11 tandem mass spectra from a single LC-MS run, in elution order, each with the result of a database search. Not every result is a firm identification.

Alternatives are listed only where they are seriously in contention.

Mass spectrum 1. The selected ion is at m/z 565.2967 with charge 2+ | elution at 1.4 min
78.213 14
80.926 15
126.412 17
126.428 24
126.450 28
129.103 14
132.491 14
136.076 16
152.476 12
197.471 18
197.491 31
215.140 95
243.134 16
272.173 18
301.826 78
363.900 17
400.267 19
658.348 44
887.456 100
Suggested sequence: EITQEEKPR (98%)
Mods: none
Assigned peaks:
* 215.140 = a2
* 243.134 = b2
* 272.173 = y2
* 400.267 = y3
* 658.348 = y5
* 887.456 = y7

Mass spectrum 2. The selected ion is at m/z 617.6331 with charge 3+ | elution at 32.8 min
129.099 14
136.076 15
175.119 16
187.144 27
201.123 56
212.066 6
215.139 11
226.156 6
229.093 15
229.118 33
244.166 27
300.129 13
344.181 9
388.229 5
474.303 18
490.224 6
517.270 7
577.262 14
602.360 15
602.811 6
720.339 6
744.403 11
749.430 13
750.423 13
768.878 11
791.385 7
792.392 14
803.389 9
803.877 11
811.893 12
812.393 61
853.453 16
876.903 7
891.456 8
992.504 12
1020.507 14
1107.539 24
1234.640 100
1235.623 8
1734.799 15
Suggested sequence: VESGGGEKN[Deamidated]NEFQSLVR (90%); else VESGGGEKNN[Deamidated]EFQSLVR (5%)
Mods: deamidation on N9
Assigned peaks (first sequence):
* 175.119 = y1
* 201.123 = a2
* 229.118 = b2
* 474.303 = y4
* 602.360 = y5
* 749.430 = y6
* 811.893 = y15 2+
* 1107.539 = y9
* 1734.799 = y16-NH3

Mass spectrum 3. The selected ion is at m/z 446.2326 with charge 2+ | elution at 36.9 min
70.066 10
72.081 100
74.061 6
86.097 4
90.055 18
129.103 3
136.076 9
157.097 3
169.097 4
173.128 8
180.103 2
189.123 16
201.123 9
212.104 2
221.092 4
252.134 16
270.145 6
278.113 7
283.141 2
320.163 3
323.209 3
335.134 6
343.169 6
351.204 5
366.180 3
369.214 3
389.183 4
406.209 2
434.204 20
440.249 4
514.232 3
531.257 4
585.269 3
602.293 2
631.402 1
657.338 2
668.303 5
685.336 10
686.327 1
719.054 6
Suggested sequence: VGYNPATVA (99%)
Mods: none
Assigned peaks:
* 70.066 = P immonium
* 72.081 = V immonium
* 74.061 = T immonium
* 90.055 = y1
* 129.103 = a2
* 136.076 = Y immonium
* 157.097 = b2
* 169.097 = internal PA
* 173.128 = internal TV-CO
* 189.123 = y2
* 201.123 = internal TV
* 212.104 = internal NP
* 221.092 = internal GY
* 252.134 = internal PAT-H2O
* 270.145 = internal PAT
* 278.113 = internal YN
* 283.141 = internal NPA
* 320.163 = b3
* 335.134 = internal GYN
* 369.214 = internal PATV
* 406.209 = a4
* 434.204 = b4
* 440.249 = y5-H2O
* 514.232 = b5-NH3
* 531.257 = b5
* 585.269 = b6-NH3
* 602.293 = b6
* 685.336 = b7-H2O

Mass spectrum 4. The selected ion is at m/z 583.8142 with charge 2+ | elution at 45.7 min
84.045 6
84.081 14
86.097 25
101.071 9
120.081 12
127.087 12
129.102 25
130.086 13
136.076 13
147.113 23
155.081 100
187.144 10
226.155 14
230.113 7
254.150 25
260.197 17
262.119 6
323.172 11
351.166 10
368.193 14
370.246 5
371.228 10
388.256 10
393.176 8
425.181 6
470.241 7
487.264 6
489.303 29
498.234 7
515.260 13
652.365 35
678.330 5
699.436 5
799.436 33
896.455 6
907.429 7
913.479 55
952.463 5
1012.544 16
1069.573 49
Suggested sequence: PGVNFYTQLK (99%)
Mods: none
Assigned peaks:
* 84.045 = Q-NH3 immonium
* 84.081 = K-NH3 immonium
* 86.097 = L/I immonium
* 101.071 = Q immonium
* 120.081 = F immonium
* 127.087 = a2
* 129.102 = y1-H2O
* 130.086 = y1-NH3
* 136.076 = Y immonium
* 147.113 = y1
* 155.081 = b2
* 226.155 = a3
* 230.113 = internal TQ
* 254.150 = b3
* 260.197 = y2
* 262.119 = internal NF
* 351.166 = b4-NH3
* 368.193 = b4
* 370.246 = y3-H2O
* 371.228 = y3-NH3
* 388.256 = y3
* 393.176 = internal YTQ
* 425.181 = internal NFY
* 487.264 = a5
* 489.303 = y4
* 498.234 = b5-NH3
* 515.260 = b5
* 652.365 = y5
* 678.330 = b6
* 799.436 = y6
* 896.455 = y7-NH3
* 907.429 = b8
* 913.479 = y7
* 1012.544 = y8
* 1069.573 = y9

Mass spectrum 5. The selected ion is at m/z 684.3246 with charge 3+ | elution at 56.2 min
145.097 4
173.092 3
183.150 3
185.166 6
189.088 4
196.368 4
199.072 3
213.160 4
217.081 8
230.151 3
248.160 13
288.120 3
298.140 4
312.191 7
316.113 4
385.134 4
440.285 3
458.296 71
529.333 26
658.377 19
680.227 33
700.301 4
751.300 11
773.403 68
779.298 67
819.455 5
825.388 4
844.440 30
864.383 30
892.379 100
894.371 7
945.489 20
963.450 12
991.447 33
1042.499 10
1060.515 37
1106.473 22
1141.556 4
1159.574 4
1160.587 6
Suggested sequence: RWC[Cysteinyl]DVLVDTADEAPLTK (85%)
Mods: cysteinylation on C3
Assigned peaks:
* 145.097 = internal TA-CO
* 173.092 = internal TA
* 185.166 = internal VL-CO
* 189.088 = internal DT-CO
* 199.072 = internal DT-H2O
* 213.160 = internal VL
* 217.081 = internal DT
* 230.151 = y2-H2O
* 248.160 = y2
* 288.120 = internal DTA
* 298.140 = internal EAP
* 312.191 = internal PLT
* 316.113 = internal ADE
* 440.285 = y4-H2O
* 458.296 = y4
* 529.333 = y5
* 658.377 = y6
* 680.227 = b4
* 751.300 = a5
* 773.403 = y7
* 779.298 = b5
* 844.440 = y8
* 864.383 = a6
* 892.379 = b6
* 945.489 = y9
* 963.450 = a7
* 991.447 = b7
* 1042.499 = y10-H2O
* 1060.515 = y10
* 1106.473 = b8
* 1159.574 = y11
* 1160.587 = y11 iso1

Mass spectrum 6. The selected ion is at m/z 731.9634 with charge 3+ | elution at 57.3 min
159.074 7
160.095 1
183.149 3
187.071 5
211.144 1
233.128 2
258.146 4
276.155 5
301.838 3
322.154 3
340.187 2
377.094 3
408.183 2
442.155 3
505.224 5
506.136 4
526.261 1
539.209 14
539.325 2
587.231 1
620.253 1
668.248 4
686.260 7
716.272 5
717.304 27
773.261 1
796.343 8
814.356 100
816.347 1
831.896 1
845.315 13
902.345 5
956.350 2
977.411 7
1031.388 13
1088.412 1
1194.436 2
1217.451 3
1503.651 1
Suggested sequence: GEPC[Glutathione]PIEWYPPDNDEK (85%)
Mods: glutathionylation on C4
Assigned peaks:
* 159.074 = a2
* 183.149 = internal PI-CO
* 187.071 = b2
* 211.144 = internal PI
* 258.146 = y2-H2O
* 276.155 = y2
* 340.187 = internal PIE
* 442.155 = internal PDND
* 505.224 = y4
* 506.136 = internal PC[Glutathione]
* 539.209 = internal PPDND
* 620.253 = y5
* 668.248 = internal PPDNDE
* 716.272 = internal PC[Glutathione]PI
* 717.304 = y6
* 796.343 = y7-H2O
* 814.356 = y7
* 845.315 = internal PC[Glutathione]PIE
* 902.345 = b6
* 977.411 = y8
* 1031.388 = b7
* 1217.451 = b8

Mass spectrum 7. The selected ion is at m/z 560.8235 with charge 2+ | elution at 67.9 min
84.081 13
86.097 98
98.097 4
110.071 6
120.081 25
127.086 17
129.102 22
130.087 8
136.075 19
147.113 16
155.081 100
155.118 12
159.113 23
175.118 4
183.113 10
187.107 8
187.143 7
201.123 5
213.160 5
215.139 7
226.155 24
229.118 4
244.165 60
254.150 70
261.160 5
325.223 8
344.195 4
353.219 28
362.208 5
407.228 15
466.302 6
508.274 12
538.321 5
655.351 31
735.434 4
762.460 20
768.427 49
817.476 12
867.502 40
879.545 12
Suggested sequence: [Delta:H(2)C(2)]-AGVVLFTYPK (90%)
Mods: an acetaldehyde adduct on the N-terminus
Assigned peaks:
* 84.081 = K-NH3 immonium
* 86.097 = L/I immonium
* 120.081 = F immonium
* 127.086 = a2
* 129.102 = y1-H2O
* 130.087 = y1-NH3
* 136.075 = Y immonium
* 147.113 = y1
* 155.081 = b2
* 213.160 = internal VL
* 226.155 = a3
* 244.165 = y2
* 254.150 = b3
* 261.160 = internal LF
* 325.223 = a4
* 344.195 = internal LFT-H2O
* 353.219 = b4
* 362.208 = internal LFT
* 407.228 = y3
* 466.302 = b5
* 508.274 = y4
* 655.351 = y5
* 768.427 = y6
* 867.502 = y7

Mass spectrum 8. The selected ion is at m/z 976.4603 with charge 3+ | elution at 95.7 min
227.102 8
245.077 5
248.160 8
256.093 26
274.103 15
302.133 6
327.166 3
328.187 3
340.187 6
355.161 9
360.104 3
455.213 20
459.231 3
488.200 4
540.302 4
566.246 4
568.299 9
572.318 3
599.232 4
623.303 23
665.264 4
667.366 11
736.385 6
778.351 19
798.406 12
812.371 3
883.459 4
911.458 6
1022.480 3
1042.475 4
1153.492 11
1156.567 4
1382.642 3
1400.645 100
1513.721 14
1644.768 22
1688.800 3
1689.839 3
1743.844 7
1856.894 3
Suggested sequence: DASVDEPELDLVMIPED[Dehydrated]GHFLPYDTK (35%)
Assigned peaks:
* 227.102 = internal EP
* 245.077 = internal DE
* 248.160 = y2
* 256.093 = b3-H2O
* 274.103 = b3
* 302.133 = internal SVD
* 328.187 = internal DLV
* 340.187 = internal PEL
* 355.161 = b4-H2O
* 455.213 = internal PELD
* 488.200 = b5
* 568.299 = internal PELDL
* 599.232 = b6-H2O
* 623.303 = y5
* 665.264 = internal PED[Dehydrated]GHF
* 667.366 = internal PELDLV
* 736.385 = y6
* 883.459 = y7
* 1382.642 = y12-H2O
* 1400.645 = y12
* 1513.721 = y13
* 1644.768 = y14
* 1743.844 = y15

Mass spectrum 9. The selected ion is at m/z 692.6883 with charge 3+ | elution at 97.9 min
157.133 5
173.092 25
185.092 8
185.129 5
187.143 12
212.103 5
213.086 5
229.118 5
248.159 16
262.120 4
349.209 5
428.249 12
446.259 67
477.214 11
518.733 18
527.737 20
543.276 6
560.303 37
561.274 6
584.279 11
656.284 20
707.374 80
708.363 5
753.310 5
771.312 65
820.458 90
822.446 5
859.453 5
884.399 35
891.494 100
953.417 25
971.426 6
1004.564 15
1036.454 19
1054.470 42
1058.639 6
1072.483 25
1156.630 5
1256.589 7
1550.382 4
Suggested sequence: DPNN[Deamidated]TIDISTLALFNPTTK (55%); else DPN[Deamidated]NTIDISTLALFNPTTK (40%)
Assigned peaks (first sequence):
* 157.133 = internal LA-CO
* 185.092 = a2
* 185.129 = internal LA
* 212.103 = internal PN
* 213.086 = b2
* 229.118 = internal ID
* 248.159 = y2
* 262.120 = internal FN
* 349.209 = y3
* 428.249 = y4-H2O
* 446.259 = y4
* 543.276 = y5-NH3
* 560.303 = y5
* 656.284 = b6
* 707.374 = y6
* 753.310 = b7-H2O
* 771.312 = b7
* 820.458 = y7
* 884.399 = b8
* 891.494 = y8
* 953.417 = b9-H2O
* 971.426 = b9
* 1004.564 = y9
* 1054.470 = b10-H2O
* 1072.483 = b10
* 1256.589 = b12

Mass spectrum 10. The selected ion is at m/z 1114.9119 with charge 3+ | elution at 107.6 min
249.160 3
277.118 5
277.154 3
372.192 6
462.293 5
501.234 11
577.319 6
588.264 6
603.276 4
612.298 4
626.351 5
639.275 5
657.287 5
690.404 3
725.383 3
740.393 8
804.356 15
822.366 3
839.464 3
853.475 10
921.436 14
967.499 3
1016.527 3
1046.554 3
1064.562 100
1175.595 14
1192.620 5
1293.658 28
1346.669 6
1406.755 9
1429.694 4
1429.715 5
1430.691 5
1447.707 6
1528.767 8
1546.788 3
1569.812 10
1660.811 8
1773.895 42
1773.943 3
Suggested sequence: [Glu->pyro-Glu]-ELFESSFVKPAETVNLYLTQPNYLDTTLK (75%)
Assigned peaks:
* 249.160 = internal LY-CO
* 277.118 = internal FE
* 277.154 = internal LY
* 372.192 = b3
* 462.293 = y4
* 501.234 = b4
* 577.319 = y5
* 588.264 = b5
* 603.276 = internal PNYLD
* 612.298 = internal PAETVN
* 657.287 = b6-H2O
* 690.404 = y6
* 804.356 = b7-H2O
* 822.366 = b7
* 853.475 = y7
* 921.436 = b8
* 967.499 = y8
* 1016.527 = b18-H2O 2+
* 1046.554 = y9-H2O
* 1064.562 = y9
* 1175.595 = y10-NH3
* 1192.620 = y10
* 1293.658 = y11
* 1346.669 = b12
* 1406.755 = y12
* 1429.694 = b13-H2O
* 1430.691 = b13-NH3
* 1447.707 = b13
* 1528.767 = b14-H2O
* 1546.788 = b14
* 1569.812 = y13
* 1660.811 = b15
* 1773.895 = b16

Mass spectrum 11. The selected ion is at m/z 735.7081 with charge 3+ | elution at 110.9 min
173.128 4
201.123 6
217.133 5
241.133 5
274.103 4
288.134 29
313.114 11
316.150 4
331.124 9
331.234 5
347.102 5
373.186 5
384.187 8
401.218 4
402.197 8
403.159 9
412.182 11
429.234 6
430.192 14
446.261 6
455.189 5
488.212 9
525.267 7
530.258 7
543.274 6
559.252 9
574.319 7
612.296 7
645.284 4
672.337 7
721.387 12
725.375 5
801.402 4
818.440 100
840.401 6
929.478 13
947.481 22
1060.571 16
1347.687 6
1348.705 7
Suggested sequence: DGTGVLSIDPW[Trp->Kynurenin]LEPFQDALK (90%)
Mods: oxidation to kynurenine on W11
Assigned peaks:
* 173.128 = internal LS-CO
* 201.123 = internal LS
* 274.103 = b3
* 288.134 = internal PW[Trp->Kynurenin]
* 313.114 = b4-H2O
* 316.150 = internal SID
* 331.124 = b4
* 331.234 = y3
* 373.186 = internal PFQ
* 401.218 = internal PW[Trp->Kynurenin]L
* 402.197 = a5
* 403.159 = internal DPW[Trp->Kynurenin]
* 412.182 = b5-H2O
* 429.234 = y4-NH3
* 430.192 = b5
* 446.261 = y4
* 488.212 = internal PFQD
* 525.267 = b6-H2O
* 530.258 = internal PW[Trp->Kynurenin]LE
* 543.274 = b6
* 559.252 = internal PFQDA
* 574.319 = y5
* 612.296 = b7-H2O
* 672.337 = internal PFQDAL
* 721.387 = y6
* 725.375 = b8-H2O
* 818.440 = y7
* 840.401 = b9-H2O
* 929.478 = y8-H2O
* 947.481 = y8
* 1060.571 = y9
* 1347.687 = y11

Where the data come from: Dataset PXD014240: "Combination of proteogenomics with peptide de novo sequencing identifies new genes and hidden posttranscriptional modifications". Taxon: Sordaria macrospora. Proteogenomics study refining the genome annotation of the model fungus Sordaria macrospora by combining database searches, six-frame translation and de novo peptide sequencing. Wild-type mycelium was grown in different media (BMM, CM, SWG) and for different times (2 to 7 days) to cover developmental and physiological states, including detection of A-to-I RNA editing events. Sample conditions: strain: R19027 (wild type); genotype: wild type; genome: PRJNA391581; material: mycelium; time: 7 days; medium: BMM liquid medium; method: trypsin digestion, pH 8. Digestion enzyme: trypsin.